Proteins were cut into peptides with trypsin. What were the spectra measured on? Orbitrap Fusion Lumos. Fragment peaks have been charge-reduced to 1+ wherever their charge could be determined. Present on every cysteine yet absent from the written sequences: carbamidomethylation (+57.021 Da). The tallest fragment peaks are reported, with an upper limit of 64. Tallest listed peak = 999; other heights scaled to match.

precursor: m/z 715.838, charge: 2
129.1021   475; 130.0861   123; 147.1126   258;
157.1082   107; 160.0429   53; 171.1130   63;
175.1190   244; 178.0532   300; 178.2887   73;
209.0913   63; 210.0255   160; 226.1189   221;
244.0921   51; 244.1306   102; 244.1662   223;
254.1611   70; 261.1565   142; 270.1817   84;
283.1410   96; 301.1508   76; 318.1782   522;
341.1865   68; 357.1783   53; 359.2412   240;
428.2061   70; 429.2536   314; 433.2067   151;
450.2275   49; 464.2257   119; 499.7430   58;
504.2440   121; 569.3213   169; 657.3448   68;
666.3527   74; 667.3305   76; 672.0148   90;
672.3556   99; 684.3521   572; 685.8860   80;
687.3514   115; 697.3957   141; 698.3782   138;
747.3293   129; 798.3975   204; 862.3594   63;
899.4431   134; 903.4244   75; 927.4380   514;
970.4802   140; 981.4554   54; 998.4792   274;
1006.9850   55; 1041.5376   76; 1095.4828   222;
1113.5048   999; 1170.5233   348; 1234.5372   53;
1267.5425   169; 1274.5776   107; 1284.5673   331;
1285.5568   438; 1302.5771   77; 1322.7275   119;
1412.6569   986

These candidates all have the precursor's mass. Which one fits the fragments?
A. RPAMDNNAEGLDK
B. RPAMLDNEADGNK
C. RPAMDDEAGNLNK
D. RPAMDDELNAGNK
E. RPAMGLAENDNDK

The answer is B.

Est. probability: 0.99
Peak annotations: y_1-18 (129.1021), y_1-17 (130.0861), y_1 (147.1126), NE internal (244.0921), y_2-17 (244.1306), b_2 (254.1611), y_2 (261.1565), y_3-17 (301.1508), y_3 (318.1782), y_4 (433.2067), b_8^2+ (464.2257), b_9^2+ (499.7430), y_5 (504.2440), b_5 (569.3213), b_6-17 (667.3305), b_6 (684.3521), y_7 (747.3293), b_7 (798.3975), y_8 (862.3594), a_8 (899.4431), b_8 (927.4380), a_9 (970.4802), b_9-17 (981.4554), b_9 (998.4792), b_10-18 (1095.4828), b_10 (1113.5048), b_11 (1170.5233), b_12-17 (1267.5425), y_12 (1274.5776), b_12 (1284.5673)